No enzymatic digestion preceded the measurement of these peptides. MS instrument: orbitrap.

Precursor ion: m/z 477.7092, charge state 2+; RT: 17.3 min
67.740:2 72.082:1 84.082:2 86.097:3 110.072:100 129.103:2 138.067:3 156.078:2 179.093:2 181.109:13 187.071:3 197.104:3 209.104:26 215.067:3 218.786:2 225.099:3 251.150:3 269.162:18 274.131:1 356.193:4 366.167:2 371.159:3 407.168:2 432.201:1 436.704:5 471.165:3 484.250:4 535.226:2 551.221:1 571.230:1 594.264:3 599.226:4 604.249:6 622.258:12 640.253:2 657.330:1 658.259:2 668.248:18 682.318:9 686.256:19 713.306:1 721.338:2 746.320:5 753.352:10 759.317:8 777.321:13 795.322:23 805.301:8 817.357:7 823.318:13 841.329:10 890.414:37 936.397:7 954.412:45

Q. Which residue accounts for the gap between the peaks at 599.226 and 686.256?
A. Between the peaks lies a gap of 87.030, matching serine (S), for which the residue mass is 87.032.

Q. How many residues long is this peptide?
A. The peptide has 9 residues.

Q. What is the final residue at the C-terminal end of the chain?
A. L/I, that is, leucine or isoleucine.

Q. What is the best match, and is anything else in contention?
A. HAM[Oxidation]DGASHL (99%)

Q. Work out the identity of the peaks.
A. 86.10 (imm. L/I), 110.07 (imm. H), 181.11 (a2), 197.10 (internal SH-28), 209.10 (b2), 225.10 (internal SH), 251.15 (y2-18), 269.16 (y2), 356.19 (y3), 407.17 (b4-64), 471.17 (b4), 484.25 (y5), 535.23 (b6-64), 571.23 (a6), 599.23 (b6), 622.26 (b7-64), 658.26 (a7), 668.25 (b7-18), 682.32 (y7-64), 686.26 (b7), 746.32 (y7), 753.35 (y8-64), 759.32 (b8-64), 795.32 (a8), 805.30 (b8-18), 817.36 (y8), 823.32 (b8), 954.41 (prec)

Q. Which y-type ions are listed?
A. y2, y3, y5, y7 and y8.

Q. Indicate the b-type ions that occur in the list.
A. b2, b4, b6, b7 and b8.